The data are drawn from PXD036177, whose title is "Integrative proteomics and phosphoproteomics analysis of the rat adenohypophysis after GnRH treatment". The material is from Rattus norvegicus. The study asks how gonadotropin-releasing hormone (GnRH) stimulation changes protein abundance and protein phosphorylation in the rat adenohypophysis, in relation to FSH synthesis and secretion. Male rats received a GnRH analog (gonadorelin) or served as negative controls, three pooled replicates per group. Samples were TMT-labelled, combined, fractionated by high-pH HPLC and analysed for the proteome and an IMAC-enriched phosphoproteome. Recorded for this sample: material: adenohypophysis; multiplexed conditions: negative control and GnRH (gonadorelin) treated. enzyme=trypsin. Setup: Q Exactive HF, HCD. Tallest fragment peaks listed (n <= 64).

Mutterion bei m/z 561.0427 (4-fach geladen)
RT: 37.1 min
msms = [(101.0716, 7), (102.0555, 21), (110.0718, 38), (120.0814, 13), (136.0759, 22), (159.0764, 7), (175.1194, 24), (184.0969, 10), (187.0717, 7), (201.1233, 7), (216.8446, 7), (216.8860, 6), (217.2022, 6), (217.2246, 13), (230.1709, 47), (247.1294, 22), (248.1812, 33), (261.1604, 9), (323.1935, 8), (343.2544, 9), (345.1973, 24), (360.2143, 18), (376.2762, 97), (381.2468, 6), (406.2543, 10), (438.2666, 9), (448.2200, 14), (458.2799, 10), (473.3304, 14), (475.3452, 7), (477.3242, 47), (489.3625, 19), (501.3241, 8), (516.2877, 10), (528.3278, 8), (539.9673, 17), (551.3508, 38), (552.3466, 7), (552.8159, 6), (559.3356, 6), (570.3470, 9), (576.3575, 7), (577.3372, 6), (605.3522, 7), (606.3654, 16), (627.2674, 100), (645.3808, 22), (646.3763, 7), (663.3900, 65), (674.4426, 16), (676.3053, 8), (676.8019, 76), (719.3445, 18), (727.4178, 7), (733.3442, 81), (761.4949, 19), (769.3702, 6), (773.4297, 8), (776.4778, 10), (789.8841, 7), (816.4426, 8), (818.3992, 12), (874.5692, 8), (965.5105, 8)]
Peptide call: [+229.1629]-N[+0.9840]GC[+57.0215]RPYC[+57.0215]DVLIGETK[+229.1629]
Probability correct: 0.99
Modifications: a TMT 6/10/11-plex tag on the N-terminus, deamidation on N1, carbamidomethylation on C3, carbamidomethylation on C7 and a TMT 6/10/11-plex tag on K15
Formula: C90[13C]8H159N23[15N]2O30S2
Theoretical neutral mass: 2240.1335 Da
Error: +3.6 ppm
Share of listed intensity explained: 55%
Cleavages seen: 8 of 14
Protein match: Auxilin (Dnajc6, A0A8I6AMT9)
Protein's organism: Rattus norvegicus
Observed mass: 2240.142 Da
Order not fixed by the main ion series: G2-D8
Ion assignments: {"y1 +K[+229.1629]": 376.2762, "y2 +T": 477.3242, "y3 +E": 606.3654, "y4 +G": 663.3900, "y5 +I": 776.4778, "b1 +[+229.1629]-N[+0.9840]": 345.1973, "b8²⁺": 627.2674, "b9²⁺ +V": 676.8019, "b10²⁺ +L": 733.3442, "b11²⁺ +I": 789.8841, "b12²⁺ +G": 818.3992, "y4-H2O": 645.3808, "y4-H2O²⁺": 323.1935, "int GE-CO": 159.0764, "int GE": 187.0717, "imm. E": 102.0555, "imm. Y": 136.0759, "cleaved tag": 230.1709}